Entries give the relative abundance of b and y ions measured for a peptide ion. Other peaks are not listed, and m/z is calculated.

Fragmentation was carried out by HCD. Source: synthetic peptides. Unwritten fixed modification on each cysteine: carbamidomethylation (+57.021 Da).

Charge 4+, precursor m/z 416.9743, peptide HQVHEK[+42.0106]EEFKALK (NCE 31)
147.113 = 7597 y1; 251.630 = 2199 b4 2+; 260.197 = 2900 y2; 266.125 = 3100 b2; 303.702 = 2900 y5 2+; 316.151 = 1200 b5 2+; 331.234 = 6298 y3; 365.193 = 3100 b3
401.204 = 9301 b6 2+; 434.235 = 1200 y10 3+; 459.329 = 2199 y4; 465.725 = 9701 b7 2+; 469.233 = 2400 b11 3+; 502.252 = 1999 b4; 506.928 = 700 b12 3+; 517.798 = 600 y8 2+
530.246 = 9999 b8 2+; 603.781 = 2099 b9 2+; 606.397 = 400 y5; 631.295 = 2300 b5; 650.848 = 500 y10 2+; 801.400 = 1400 b6; 930.443 = 500 b7; 1059.485 = 1500 b8

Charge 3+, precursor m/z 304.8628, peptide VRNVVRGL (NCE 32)
132.102 = 1000 y1; 189.123 = 700 y2; 256.177 = 4699 b2; 329.206 = 500 y6 2+; 345.224 = 6899 y3; 362.732 = 300 b6 2+; 370.220 = 7499 b3; 407.256 = 2199 y7 2+
444.293 = 9999 y4; 469.288 = 1600 b4; 543.361 = 900 y5; 657.404 = 500 y6

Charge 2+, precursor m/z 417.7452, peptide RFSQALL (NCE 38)
132.102 = 3701 y1; 245.186 = 700 y2; 304.177 = 1000 b2; 391.209 = 1700 b3; 519.267 = 9999 b4; 590.305 = 8100 b5; 703.389 = 900 b6

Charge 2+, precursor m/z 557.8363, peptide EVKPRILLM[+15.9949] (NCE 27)
166.053 = 4299 y1; 229.118 = 600 b2; 279.137 = 2199 y2; 357.213 = 200 b3; 379.733 = 200 y6 2+; 392.221 = 300 y3; 418.771 = 100 b7 2+; 443.781 = 4499 y7 2+
475.313 = 500 b8 2+; 493.315 = 1700 y8 2+; 661.407 = 300 y5; 723.451 = 200 b6; 758.459 = 9999 y6; 836.535 = 800 b7; 886.554 = 1800 y7; 949.619 = 1300 b8

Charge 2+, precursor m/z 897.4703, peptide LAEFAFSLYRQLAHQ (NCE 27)
147.076 = 1500 y1; 185.128 = 1700 b2; 284.135 = 9999 y2; 314.171 = 2300 b3; 355.172 = 4199 y3; 461.239 = 1200 b4; 468.257 = 900 y4; 532.277 = 1500 b5
558.301 = 200 y9 2+; 596.315 = 600 y5; 631.836 = 800 y10 2+; 663.846 = 1000 b11 2+; 667.354 = 1000 y11 2+; 679.345 = 600 b6; 720.388 = 600 b12 2+; 740.888 = 2900 y12 2+
752.416 = 1600 y6; 755.906 = 500 b13 2+; 766.377 = 400 b7; 805.410 = 3000 y13 2+; 824.436 = 9999 b14 2+; 840.928 = 1400 y14 2+; 879.461 = 500 b8; 915.480 = 2800 y7
1028.564 = 1300 y8; 1042.524 = 100 b9; 1115.596 = 3701 y9; 1198.625 = 900 b10; 1262.664 = 3300 y10; 1326.684 = 1200 b11; 1333.701 = 1999 y11; 1439.768 = 3300 b12
1480.770 = 700 y12; 1510.805 = 9198 b13; 1609.812 = 300 y13; 1647.864 = 500 b14